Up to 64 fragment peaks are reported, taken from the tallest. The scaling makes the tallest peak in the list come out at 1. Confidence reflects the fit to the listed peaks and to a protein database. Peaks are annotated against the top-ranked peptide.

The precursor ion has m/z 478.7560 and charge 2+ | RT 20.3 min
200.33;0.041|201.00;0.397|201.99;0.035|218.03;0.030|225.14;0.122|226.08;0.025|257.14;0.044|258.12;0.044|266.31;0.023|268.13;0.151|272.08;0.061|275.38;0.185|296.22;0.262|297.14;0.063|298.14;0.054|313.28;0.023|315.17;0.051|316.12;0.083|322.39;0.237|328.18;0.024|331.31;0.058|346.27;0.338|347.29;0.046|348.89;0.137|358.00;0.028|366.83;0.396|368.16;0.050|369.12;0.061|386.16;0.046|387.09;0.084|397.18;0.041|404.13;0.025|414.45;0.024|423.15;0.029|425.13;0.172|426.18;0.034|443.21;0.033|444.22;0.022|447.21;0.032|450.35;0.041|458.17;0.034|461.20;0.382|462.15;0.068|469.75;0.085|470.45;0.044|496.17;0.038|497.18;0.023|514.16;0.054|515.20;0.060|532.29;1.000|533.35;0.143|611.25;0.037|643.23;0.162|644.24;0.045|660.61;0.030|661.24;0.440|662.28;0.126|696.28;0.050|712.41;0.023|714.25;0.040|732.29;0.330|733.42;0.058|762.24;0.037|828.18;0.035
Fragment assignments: 275.38 y2, 346.27 y3, 461.20 y4, 532.29 y5, 661.24 y6, 732.29 y7, 366.83 y7++, 225.14 b2, 296.22 b3, 425.13 b4, 496.17 b5, 611.25 b6, 257.14 y2-H2O, 328.18 y3-H2O, 443.21 y4-H2O, 643.23 y6-H2O, 322.39 y6-H2O++, 268.13 a3, 469.75 precursor-H2O++, 426.18 b4 isotope, 462.15 y4 isotope, 533.35 y5 isotope, 662.28 y6 isotope, 733.42 y7 isotope
What it could be:
- (pyro)-QLAEADAKK (confident)
Molecular formula: C41H69N11O15
Monoisotopic mass: 955.4975 Da
Share of listed intensity explained: 70%
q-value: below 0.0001
Taxon: Bacillus subtilis
Precursor neutral mass: 955.497 Da
Stretches of unproven order: Q1-L2

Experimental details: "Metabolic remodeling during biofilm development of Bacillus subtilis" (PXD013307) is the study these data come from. The sample was sourced from Bacillus subtilis subsp. subtilis NCIB 3610 = ATCC 6051 = DSM 10. Recorded for this sample: strain: NCIB 3610; material: pellicle biofilm cells; time: 32 h. Protease for the digest: trypsin. Peptide fragmentation: HCD. Fragment tolerance: 0.5 m/z.